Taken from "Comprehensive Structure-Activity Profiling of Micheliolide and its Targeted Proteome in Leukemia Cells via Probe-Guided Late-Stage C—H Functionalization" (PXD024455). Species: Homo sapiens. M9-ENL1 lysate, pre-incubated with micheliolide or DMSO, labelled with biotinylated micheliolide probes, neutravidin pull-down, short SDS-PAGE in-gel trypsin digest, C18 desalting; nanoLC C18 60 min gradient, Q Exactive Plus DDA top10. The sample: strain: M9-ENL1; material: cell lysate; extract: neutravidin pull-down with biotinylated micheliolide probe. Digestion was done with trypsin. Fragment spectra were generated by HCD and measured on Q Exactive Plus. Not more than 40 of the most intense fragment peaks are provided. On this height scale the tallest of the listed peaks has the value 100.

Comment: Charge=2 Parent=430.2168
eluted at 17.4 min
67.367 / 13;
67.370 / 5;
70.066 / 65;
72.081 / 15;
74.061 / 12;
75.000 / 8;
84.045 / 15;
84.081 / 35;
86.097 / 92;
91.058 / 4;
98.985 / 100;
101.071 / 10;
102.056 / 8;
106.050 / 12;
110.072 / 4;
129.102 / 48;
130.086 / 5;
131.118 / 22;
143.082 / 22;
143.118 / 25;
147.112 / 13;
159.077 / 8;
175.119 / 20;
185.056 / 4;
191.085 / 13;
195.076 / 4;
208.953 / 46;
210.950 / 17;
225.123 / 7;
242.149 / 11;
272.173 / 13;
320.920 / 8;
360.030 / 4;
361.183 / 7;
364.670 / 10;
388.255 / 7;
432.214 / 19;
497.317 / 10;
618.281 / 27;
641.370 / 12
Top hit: IQAQEDR - 35%; else LQQEGER - 25%; else anything else - 40%
What each peak is, taking the likeliest candidate:
84.045,imm. E-H2O
86.097,imm. L/I
101.071,imm. Q
102.056,imm. E
175.119,y1
225.123,b2-NH3
242.149,b2
364.670,y6-H2O++
618.281,y5